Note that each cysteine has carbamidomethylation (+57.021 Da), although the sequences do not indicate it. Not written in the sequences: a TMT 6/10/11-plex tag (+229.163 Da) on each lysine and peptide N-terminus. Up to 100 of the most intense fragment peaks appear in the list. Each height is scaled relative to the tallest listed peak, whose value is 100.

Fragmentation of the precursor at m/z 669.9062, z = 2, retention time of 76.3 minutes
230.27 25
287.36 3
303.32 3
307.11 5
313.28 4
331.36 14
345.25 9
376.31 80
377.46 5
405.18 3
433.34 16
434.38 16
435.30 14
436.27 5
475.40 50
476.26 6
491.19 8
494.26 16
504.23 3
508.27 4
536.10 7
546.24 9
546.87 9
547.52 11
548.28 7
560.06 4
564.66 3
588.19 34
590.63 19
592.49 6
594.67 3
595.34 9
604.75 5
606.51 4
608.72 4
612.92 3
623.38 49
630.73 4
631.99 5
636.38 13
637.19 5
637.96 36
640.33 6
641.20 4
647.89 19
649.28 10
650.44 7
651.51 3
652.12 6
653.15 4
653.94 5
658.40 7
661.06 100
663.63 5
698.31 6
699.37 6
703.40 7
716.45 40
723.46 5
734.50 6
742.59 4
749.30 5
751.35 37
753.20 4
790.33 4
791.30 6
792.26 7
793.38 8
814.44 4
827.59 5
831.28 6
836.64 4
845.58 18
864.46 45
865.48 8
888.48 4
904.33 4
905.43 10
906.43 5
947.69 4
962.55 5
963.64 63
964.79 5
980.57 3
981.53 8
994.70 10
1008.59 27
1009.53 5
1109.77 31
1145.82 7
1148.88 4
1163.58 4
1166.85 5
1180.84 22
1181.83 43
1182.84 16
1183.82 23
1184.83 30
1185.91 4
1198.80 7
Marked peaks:
- 303.32: a1
- 331.36: b1
- 376.31: y1
- 377.46: y1 iso1
- 475.40: y2
- 494.26: b2
- 595.34: a3
- 623.38: b3
- 661.06: parent-H2O++
- 716.45: y4
- 751.35: b4
- 827.59: y5-H2O
- 845.58: y5
- 864.46: b5
- 865.48: b5 iso1
- 963.64: b6
- 964.79: b6 iso1
- 1008.59: y6
- 1009.53: y6 iso1
Matches:
  TYEQIVK	very strong
Modifications: only the fixed ones
Chemical formula: C56[13C]8H105N11[15N]2O17
Error: +1.3 ppm
Cleavages seen: 6 of 6
Source protein: ODAD1 central coiled coil region domain-containing protein (PAPYR_2210, A0ABQ8UTX8)
Protein positions: 184-190
Species: Paratrimastix pyriformis
Order taken from the database: none

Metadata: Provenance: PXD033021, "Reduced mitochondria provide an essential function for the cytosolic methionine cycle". The sample analysed here came from Paratrimastix pyriformis. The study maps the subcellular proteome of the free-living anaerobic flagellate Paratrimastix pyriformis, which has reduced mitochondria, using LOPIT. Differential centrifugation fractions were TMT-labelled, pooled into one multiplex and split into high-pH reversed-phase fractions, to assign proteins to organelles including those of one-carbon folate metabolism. The sample: material: cells; tmt channels: differential centrifugation subcellular fractions (LOPIT). Digest: trypsin. Mass spectrometer Orbitrap Fusion, fragmentation CID. The fragment scans are low resolution (about ±0.5 m/z).